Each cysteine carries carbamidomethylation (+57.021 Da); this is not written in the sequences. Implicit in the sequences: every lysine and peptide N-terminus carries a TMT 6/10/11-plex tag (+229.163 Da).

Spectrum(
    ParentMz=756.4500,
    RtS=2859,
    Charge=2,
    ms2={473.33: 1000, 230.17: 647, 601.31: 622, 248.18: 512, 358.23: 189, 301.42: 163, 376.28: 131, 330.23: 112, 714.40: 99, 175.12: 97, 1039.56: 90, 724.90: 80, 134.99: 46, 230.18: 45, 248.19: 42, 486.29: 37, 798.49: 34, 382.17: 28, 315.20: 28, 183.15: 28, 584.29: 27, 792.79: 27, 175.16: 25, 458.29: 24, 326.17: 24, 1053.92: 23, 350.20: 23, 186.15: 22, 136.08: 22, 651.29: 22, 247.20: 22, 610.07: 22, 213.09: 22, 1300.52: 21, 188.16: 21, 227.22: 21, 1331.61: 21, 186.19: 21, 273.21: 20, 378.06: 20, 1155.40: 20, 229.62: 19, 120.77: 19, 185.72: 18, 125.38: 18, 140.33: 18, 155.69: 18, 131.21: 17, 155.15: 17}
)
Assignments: 376.28 -> y1, 473.33 -> y2, 798.49 -> y5, 358.23 -> b1, 486.29 -> b2, 601.31 -> b3, 714.40 -> b4, 1039.56 -> b7, 584.29 -> b3-NH3, 330.23 -> a1, 458.29 -> a2, 213.09 -> int DP, 326.17 -> int DLP, 230.17 -> tag ion
Rank 1: QQDLPLDPK, 99%
Elemental formula: C62[13C]8H116N14[15N]2O20 | Matched intensity: 66% | Cleavages seen: 6 of 8 | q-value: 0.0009 | Organism: Mus musculus | Order taken from the database: P5-D7

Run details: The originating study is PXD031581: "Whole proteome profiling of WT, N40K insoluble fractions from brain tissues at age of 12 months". Derived from Mus musculus. Recorded for this sample: run type: fraction series; material: hippocampus; time: 12 months of age; extract: RIPA-insoluble fraction (8 M urea, 2% SDS); tmt mix: wild type and N40K transgenic; fraction: 34. The protein sample was treated with trypsin for digestion. Instrument used: Q Exactive HF. Fragmentation used: HCD.